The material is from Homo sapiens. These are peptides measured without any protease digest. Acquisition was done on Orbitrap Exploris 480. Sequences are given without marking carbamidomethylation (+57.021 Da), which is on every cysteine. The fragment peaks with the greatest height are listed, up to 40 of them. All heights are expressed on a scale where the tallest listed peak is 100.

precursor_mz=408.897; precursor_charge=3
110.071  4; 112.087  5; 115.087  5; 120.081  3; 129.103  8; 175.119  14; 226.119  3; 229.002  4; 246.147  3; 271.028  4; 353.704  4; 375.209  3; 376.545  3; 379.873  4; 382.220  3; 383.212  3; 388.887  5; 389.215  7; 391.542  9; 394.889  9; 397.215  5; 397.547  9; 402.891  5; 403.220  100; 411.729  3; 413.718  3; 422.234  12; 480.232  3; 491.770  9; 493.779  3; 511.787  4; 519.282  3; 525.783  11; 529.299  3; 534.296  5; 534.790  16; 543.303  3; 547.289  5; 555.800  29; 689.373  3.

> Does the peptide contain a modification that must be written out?
No, none to report.

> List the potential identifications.
PQRHFRVER (prob. 99%)

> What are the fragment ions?
y1 175.119, y5++ 353.704, y6++ 422.234, y8+++ 376.545, b2 226.119, b3 382.220, b4 519.282, b6++ 411.729, b8++ 525.783, y5-NH3 689.373, y6-NH3++ 413.718, y7-NH3++ 491.770, y8-NH3++ 555.800, precursor-H2O+++ 402.891, precursor-NH3+++ 403.220, imm(H) 110.071, imm(R-NH3) 112.087, imm(F) 120.081